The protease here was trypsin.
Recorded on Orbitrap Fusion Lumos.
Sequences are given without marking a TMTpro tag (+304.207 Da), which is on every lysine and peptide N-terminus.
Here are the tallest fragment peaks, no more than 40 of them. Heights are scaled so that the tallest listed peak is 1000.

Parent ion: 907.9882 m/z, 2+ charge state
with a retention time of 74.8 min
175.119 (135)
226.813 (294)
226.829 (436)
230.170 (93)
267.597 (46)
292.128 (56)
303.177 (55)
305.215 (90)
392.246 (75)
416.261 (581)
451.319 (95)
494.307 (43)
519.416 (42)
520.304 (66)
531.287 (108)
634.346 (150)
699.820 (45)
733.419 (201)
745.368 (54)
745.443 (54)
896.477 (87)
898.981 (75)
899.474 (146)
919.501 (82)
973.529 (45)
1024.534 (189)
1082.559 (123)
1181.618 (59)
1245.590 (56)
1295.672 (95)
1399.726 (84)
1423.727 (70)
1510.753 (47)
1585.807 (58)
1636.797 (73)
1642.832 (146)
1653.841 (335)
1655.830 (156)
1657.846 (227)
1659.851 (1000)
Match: SQNVYQFIDLQR
Confidence in the match: very strong
Mods: only the fixed ones
Mass error: -1.6 ppm
Explained intensity: 43%
Backbone bonds with an ion: 10 of 11
Neutral mass: 1813.962 Da
Residues whose order the peaks leave open: F7-I8
Fragment annotation:
175.119 (135) y1
226.813 (294) n/a
226.829 (436) n/a
230.170 (93) n/a
267.597 (46) n/a
292.128 (56) internal YQ
303.177 (55) y2
305.215 (90) intact tag
392.246 (75) b1
416.261 (581) y3
451.319 (95) n/a
494.307 (43) n/a
519.416 (42) n/a
520.304 (66) b2
531.287 (108) y4
634.346 (150) b3
699.820 (45) n/a
733.419 (201) b4
745.368 (54) n/a
745.443 (54) n/a
896.477 (87) b5
898.981 (75) precursor-H2O^2+
899.474 (146) precursor-NH3^2+
919.501 (82) y7
973.529 (45) n/a
1024.534 (189) b6
1082.559 (123) y8
1181.618 (59) y9
1245.590 (56) n/a
1295.672 (95) y10
1399.726 (84) b9
1423.727 (70) y11
1510.753 (47) n/a
1585.807 (58) n/a
1636.797 (73) n/a
1642.832 (146) n/a
1653.841 (335) n/a
1655.830 (156) n/a
1657.846 (227) n/a
1659.851 (1000) n/a